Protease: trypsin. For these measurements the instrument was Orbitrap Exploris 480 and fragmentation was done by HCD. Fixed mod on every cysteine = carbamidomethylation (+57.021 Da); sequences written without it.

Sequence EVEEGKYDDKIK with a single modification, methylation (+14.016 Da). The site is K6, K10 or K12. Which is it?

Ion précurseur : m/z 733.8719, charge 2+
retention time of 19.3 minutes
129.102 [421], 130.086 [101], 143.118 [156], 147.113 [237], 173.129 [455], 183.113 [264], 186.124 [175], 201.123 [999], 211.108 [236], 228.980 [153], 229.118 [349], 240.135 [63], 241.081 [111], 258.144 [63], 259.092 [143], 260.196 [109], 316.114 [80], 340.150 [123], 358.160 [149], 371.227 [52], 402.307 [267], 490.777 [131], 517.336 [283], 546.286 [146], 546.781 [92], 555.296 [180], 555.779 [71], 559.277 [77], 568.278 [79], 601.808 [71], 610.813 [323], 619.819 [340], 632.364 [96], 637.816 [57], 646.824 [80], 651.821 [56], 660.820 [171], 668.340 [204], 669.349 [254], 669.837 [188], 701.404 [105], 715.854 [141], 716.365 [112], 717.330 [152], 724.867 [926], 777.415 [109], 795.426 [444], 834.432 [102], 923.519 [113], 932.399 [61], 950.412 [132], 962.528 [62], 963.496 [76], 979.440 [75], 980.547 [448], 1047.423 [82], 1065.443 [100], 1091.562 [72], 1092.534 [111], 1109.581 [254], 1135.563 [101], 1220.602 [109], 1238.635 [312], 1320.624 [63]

Answer: K10 (EVEEGKYDDK(+14.02)IK). Ion(s) y1 at 147.113, y2 at 260.196 and b11^2 at 660.820: match for K10, no match for K12. The signal assigned to y3 at 402.307, y4 at 517.336 and y6 at 795.426 is compatible with K10 and not with K6.

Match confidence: 0.90
Assigned peaks: y1 (147.113) | y2 (260.196) | y3 (402.307) | y4 (517.336) | y5 (632.364) | y6 (795.426) | y7 (923.519) | y8 (980.547) | y8^2 (490.777) | y9 (1109.581) | y9^2 (555.296) | y10 (1238.635) | y10^2 (619.819) | y11^2 (669.349) | b2 (229.118) | b3 (358.160) | b8 (950.412) | b9 (1065.443) | b11 (1320.624) | b11^2 (660.820) | y1-18 (129.102) | y1-17 (130.086) | y6-18 (777.415) | y8-18 (962.528) | y9-18 (1091.562) | y9-18^2 (546.286) | y9-17^2 (546.781) | y10-18 (1220.602) | y10-18^2 (610.813) | b2-18 (211.108) | b3-18 (340.150) | b8-18 (932.399) | b9-18 (1047.423) | b11-18^2 (651.821) | a2 (201.123) | prec-18^2 (724.867) | internal-GK (186.124) | internal-EE-18 (241.081) | internal-DK(+14.02) (258.144) | internal-EE (259.092) | internal-EEG (316.114) | internal-DK(+14.02)I (371.227)